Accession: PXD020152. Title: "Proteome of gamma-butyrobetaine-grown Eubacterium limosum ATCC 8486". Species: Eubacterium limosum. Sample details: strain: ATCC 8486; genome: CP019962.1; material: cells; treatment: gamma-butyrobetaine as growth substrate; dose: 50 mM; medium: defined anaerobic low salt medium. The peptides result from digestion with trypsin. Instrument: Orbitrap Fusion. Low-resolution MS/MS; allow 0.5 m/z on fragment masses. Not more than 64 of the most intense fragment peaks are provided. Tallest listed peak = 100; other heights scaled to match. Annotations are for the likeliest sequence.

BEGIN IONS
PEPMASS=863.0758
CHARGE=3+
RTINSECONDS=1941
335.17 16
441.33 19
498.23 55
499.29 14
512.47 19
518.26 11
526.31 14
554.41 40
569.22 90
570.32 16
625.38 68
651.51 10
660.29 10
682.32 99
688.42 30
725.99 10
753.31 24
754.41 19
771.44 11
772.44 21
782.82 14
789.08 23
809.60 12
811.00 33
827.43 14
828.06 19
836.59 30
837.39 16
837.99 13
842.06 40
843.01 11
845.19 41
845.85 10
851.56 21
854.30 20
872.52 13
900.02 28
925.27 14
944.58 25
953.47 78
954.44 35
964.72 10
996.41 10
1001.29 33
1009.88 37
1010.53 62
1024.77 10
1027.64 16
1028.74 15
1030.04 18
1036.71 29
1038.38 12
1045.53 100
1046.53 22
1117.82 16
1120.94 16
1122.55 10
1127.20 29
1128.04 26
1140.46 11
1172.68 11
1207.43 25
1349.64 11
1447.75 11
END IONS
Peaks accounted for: y2 335.17, y7++ 441.33, y3 498.23, y3 isotope 499.29, y4 569.22, y4 isotope 570.32, b12++ 625.38, b6 660.29, y5 682.32, y6 753.31, b7-H2O 771.44, y17++ 900.02, b19-H2O++ 944.58, b19++ 953.47, y18++ 964.72, b20++ 1009.88, b21-H2O++ 1036.71, b21++ 1045.53, b22++ 1127.20, y10 1140.46, b14 1447.75
Peptide call: TNSPFLESTGSQVVDGSQALAYC[+57.0215]R
P(correct): 90%
Formula: C109H171N31O40S
Share of listed intensity explained: 48%
Bonds covered: 10 of 23
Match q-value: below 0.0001
From protein: Transcriptional regulator (B2M23_07315, A0AAC9QT81)
Location: 260-283
Species: Eubacterium limosum
Residues whose order the peaks leave open: T1-L6, S8-Q12, D15-S17, C23-R24